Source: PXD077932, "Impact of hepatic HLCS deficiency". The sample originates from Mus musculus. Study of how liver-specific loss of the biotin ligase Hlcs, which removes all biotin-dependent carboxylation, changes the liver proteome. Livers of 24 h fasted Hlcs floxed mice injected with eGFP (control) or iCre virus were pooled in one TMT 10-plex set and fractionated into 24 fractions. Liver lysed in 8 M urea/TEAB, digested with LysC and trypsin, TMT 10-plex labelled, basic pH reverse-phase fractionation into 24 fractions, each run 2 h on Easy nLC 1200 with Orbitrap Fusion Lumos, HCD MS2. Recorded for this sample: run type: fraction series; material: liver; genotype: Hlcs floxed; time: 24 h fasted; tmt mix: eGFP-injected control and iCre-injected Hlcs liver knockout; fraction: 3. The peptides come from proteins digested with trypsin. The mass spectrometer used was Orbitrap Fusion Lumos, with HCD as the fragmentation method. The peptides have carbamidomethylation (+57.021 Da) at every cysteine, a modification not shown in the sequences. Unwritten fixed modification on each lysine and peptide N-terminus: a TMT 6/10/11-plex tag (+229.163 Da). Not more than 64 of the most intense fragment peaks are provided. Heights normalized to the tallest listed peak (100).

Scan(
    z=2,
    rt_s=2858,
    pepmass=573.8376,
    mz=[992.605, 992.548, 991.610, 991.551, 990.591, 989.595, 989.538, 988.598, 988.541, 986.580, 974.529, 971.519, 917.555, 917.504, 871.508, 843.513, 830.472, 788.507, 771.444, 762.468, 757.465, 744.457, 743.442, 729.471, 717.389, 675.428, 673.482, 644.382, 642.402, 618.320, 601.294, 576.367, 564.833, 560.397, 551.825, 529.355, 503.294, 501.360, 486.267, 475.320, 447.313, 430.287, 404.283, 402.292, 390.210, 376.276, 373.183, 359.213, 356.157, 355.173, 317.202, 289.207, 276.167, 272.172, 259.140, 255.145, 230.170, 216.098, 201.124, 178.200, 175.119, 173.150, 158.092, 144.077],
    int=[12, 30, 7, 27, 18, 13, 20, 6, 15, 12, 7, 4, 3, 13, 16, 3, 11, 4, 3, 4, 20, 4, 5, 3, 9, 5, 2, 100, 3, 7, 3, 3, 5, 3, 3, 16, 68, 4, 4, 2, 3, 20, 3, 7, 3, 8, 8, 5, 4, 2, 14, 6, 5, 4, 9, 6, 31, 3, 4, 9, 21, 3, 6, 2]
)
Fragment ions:
  175.119 y1
  276.167 y2
  390.210 y3
  503.294 y4
  618.320 y5
  717.389 y6
  830.472 y7
  317.202 b1
  430.287 b2
  529.355 b3
  644.382 b4
  757.465 b5
  871.508 b6
  158.092 y1-NH3
  259.140 y2-NH3
  373.183 y3-NH3
  486.267 y4-NH3
  601.294 y5-NH3
  289.207 a1
  402.292 a2
  501.360 a3
  729.471 a5
  843.513 a6
  564.833 prec-H2O^2+
  216.098 int. NT
  230.170 cleaved tag
Putative IDs:
#1 SLVDLNTR, 0.99
Mods: only the fixed ones | Formula: C46[13C]4H88N13[15N]O16 | Monoisotopic mass: 1145.6607 Da | Matched intensity: 59% | Bonds covered: 7 of 7 | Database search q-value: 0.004 | Taxon: Mus musculus | Measured neutral mass: 1145.661 Da | Cleavage: one end was not made by the enzyme